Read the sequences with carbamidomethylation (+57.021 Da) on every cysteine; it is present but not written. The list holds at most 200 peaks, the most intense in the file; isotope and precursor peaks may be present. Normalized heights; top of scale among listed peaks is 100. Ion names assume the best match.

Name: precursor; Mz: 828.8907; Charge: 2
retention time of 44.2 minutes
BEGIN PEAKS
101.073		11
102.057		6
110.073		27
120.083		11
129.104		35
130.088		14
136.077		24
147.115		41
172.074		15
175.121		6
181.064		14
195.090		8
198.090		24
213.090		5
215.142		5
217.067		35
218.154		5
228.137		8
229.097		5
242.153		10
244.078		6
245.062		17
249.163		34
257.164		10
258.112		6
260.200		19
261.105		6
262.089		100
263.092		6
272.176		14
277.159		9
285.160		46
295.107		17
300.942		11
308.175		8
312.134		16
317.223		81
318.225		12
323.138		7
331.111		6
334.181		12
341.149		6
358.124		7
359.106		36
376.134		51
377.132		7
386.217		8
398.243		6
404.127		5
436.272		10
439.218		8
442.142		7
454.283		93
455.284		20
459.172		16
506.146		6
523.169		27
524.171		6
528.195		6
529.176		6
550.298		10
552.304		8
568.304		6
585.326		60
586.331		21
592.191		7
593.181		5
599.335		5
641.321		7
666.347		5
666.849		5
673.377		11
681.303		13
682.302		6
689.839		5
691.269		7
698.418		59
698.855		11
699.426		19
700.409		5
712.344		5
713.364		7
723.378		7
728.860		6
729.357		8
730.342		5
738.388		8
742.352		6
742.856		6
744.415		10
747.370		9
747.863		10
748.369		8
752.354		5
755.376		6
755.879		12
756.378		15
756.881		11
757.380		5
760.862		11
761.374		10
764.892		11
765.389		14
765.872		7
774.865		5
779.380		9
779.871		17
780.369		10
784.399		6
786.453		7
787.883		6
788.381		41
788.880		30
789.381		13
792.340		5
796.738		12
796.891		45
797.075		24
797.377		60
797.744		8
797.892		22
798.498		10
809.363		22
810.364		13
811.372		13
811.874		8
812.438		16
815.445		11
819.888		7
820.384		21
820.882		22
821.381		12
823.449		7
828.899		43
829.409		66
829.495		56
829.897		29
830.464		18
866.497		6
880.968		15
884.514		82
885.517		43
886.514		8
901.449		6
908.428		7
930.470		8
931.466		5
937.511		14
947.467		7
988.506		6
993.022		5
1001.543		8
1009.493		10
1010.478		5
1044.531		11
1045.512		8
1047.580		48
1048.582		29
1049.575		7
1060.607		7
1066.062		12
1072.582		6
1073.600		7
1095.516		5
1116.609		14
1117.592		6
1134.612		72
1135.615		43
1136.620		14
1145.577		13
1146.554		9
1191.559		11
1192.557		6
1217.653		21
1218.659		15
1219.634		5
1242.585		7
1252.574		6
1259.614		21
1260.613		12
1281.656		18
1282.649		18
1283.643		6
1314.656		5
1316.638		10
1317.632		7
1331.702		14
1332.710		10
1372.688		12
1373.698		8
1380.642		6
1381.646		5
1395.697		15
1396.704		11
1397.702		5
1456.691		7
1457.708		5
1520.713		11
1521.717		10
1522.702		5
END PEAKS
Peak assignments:
- 147.12: y1
- 260.20: y2
- 317.22: y3
- 454.28: y4
- 585.33: y5
- 698.42: y6
- 884.51: y8
- 1047.58: y9
- 1134.61: y10
- 1281.66: y11
- 1395.70: y12
- 755.38: y13²⁺
- 262.09: b2
- 376.13: b3
- 523.17: b4
- 129.10: y1-H2O
- 130.09: y1-NH3
- 436.27: y4-H2O
- 568.30: y5-NH3
- 866.50: y8-H2O
- 1116.61: y10-H2O
- 1117.59: y10-NH3
- 1217.65: y11-CH4SO
- 1331.70: y12-CH4SO
- 689.84: y12-NH3²⁺
- 723.38: y13-CH4SO²⁺
- 198.09: b2-CH4SO
- 244.08: b2-H2O
- 245.06: b2-NH3
- 312.13: b3-CH4SO
- 358.12: b3-H2O
- 359.11: b3-NH3
- 459.17: b4-CH4SO
- 506.15: b4-NH3
- 592.19: b5-H2O
- 593.18: b5-NH3
- 796.89: prec-CH4SO²⁺
- 819.89: prec-H2O²⁺
- 820.38: prec-NH3²⁺
- 195.09: HG internal
- 229.10: NN internal
- 308.18: HGL internal
- 439.22: LMHG internal
- 110.07: imm(H)
- 136.08: imm(Y)
- 263.09: b2 isotope
- 318.23: y3 isotope
- 455.28: y4 isotope
- 524.17: b4 isotope
- 586.33: y5 isotope
- 699.43: y6 isotope
- 820.88: prec-NH3²⁺ isotope
- 821.38: prec-NH3²⁺ 2nd isotope
- 885.52: y8 isotope
- 886.51: y8 2nd isotope
- 1048.58: y9 isotope
- 1135.62: y10 isotope
- 1136.62: y10 2nd isotope
- 1218.66: y11-CH4SO isotope
- 1282.65: y11 isotope
- 1283.64: y11 2nd isotope
- 1332.71: y12-CH4SO isotope
- 1396.70: y12 isotope
- 1397.70: y12 2nd isotope
Candidates, best first:
1. M[Oxidation]NNM[Oxidation]SYSVLMHGLK (confidence 99%)
Modifications: oxidation on M1 and oxidation on M4
Formula: C69H113N19O22S3
Precursor error: +12.0 ppm
Explained intensity: 49%
Backbone bonds with an ion: 12 of 13
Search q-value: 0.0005
Neutral mass: 1655.767 Da
Order not shown by the fragments: S7-V8
Likely co-fragmented peptide: NGLLNTNDAASSLNPR/2 at m/z 828.93, with b2 172.07, y1 175.12, y2 272.18, b3 285.16, y3 386.22, b4 398.24, y7 744.42, y8 815.45, y11 1145.58, y12 1259.61

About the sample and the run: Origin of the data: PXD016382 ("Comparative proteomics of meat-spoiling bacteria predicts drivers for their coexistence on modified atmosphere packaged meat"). Conditions of this sample: material: bacterial cells; medium: meat simulation medium; time: exponential growth phase. Digest: trypsin. Precursors were fragmented using HCD; instrument: Q Exactive HF-X.